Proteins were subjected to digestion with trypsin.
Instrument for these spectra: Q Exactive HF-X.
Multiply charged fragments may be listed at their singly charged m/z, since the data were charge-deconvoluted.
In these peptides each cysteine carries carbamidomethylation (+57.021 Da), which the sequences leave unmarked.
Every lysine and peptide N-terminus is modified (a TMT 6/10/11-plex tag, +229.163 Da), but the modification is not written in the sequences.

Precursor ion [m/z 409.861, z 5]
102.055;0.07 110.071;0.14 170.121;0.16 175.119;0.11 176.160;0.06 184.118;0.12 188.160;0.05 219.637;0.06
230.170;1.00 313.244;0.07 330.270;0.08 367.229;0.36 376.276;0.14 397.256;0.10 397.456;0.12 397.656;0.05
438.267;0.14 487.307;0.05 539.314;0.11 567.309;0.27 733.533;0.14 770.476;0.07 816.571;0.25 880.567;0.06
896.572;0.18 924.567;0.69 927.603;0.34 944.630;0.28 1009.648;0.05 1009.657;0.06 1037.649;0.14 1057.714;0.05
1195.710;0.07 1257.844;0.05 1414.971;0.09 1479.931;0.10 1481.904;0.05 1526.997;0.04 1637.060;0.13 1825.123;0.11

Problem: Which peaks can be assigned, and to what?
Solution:
  376.276 y1
  733.533 y2
  880.567 y3
  367.229 b1
  184.118 b1(2+)
  438.267 b2
  219.637 b2(2+)
  567.309 b3
  924.567 b4
  1037.649 b5
  816.571 y3-CH4SO
  944.630 y4-CH4SO
  1057.714 y5-CH4SO
  1414.971 y6-CH4SO
  539.314 a3
  896.572 a4
  1009.657 a5
  102.055 E immonium
  110.071 H immonium
  230.170 intact tag

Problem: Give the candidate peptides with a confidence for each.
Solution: HAEKIQM[+15.9949]KK
Reliability: very strong, 99%

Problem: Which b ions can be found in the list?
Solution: b1, b2, b3, b4 and b5.